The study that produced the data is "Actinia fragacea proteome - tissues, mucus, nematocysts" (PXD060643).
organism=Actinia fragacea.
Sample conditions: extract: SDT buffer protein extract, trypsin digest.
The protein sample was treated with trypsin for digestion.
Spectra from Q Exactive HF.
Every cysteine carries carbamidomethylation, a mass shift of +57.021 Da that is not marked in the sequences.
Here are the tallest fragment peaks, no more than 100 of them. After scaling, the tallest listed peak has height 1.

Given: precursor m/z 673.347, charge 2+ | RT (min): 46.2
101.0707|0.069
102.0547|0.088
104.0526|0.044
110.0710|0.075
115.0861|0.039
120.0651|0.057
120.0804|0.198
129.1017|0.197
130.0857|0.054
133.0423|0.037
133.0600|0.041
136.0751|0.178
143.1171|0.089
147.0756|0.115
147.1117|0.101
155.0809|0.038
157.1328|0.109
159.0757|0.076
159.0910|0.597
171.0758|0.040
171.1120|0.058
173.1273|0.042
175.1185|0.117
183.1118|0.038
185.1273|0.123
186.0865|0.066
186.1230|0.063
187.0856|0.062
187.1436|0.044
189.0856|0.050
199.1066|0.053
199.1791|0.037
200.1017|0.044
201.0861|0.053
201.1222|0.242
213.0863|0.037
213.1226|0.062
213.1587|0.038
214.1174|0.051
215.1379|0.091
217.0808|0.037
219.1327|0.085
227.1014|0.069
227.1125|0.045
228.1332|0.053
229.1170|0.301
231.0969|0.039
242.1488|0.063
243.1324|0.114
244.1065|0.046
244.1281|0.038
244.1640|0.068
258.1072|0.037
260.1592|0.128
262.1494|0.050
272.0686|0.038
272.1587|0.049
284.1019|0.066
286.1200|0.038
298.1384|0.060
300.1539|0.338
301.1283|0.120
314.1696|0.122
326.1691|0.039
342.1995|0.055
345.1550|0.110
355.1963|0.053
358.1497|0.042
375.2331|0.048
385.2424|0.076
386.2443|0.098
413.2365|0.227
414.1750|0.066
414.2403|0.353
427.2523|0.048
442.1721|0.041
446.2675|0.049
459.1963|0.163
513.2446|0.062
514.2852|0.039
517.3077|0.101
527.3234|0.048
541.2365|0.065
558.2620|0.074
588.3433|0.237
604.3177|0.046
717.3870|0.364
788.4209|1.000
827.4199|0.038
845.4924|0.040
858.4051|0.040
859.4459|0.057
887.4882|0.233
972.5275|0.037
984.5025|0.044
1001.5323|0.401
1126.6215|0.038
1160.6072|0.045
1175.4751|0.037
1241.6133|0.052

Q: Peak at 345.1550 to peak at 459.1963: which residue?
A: A gap of 114.0413 fits asparagine (N), residue mass 114.0429.

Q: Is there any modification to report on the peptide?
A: None.

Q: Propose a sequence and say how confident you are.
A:
- TGWNVAEAAAISR (99%)

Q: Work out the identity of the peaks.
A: 102.0547 immonium E, 159.0757 b2, 159.0910 immonium W, 175.1185 y1, 214.1174 int. AAA, 262.1494 y2, 272.1587 int. AIS, 300.1539 int. VAE, 345.1550 b3, 358.1497 int. GWN, 375.2331 y3, 442.1721 b4-17, 446.2675 y4, 459.1963 b4, 517.3077 y5, 541.2365 b5-17, 558.2620 b5, 588.3433 y6, 717.3870 y7, 788.4209 y8, 887.4882 y9, 984.5025 y10-17, 1001.5323 y10

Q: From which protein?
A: Acyl-coenzyme A oxidase (LOC116288718, A0A6P8HFP9, Actinia tenebrosa), residues 442 to 454.

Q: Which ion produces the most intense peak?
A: You are looking at y8 at m/z 788.4209, which corresponds to the last 8 residues (AEAAAISR), charge 1+.

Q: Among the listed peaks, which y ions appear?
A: y1, y2, y3, y4, y5, y6, y7, y8, y9 and y10.